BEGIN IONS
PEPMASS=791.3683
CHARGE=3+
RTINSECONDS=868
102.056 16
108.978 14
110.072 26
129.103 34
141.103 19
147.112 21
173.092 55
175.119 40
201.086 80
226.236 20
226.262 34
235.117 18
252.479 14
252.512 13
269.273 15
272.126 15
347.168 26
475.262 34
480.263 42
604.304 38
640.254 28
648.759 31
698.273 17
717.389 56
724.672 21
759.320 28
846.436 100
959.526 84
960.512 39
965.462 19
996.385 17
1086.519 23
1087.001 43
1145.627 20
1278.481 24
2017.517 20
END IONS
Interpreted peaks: {"175.12": "y_1", "347.17": "y_3", "475.26": "y_4", "604.30": "y_5", "717.39": "y_6", "846.44": "y_7", "959.53": "y_8", "480.26": "y_8++", "1145.63": "y_10", "1086.52": "y_21++", "201.09": "b_2", "272.13": "b_3", "996.39": "b_10", "648.76": "b_14-H2O++", "173.09": "a_2", "102.06": "immonium E", "110.07": "immonium H"}
Match: AEAGDSHEQASGSSVLELEKGDR
Posterior probability: 99%
Alternatives: n/a
Theoretical neutral mass: 2371.0888 Da; Precursor error: -2.4 ppm; Explained intensity: 61%; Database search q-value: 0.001; Residues whose order the peaks leave open: A1-E2, G4-A10, S11-S13, S14-V15, G21-D22

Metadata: The enzyme used for digestion was trypsin. Mass spectrometer: Orbitrap Exploris 480.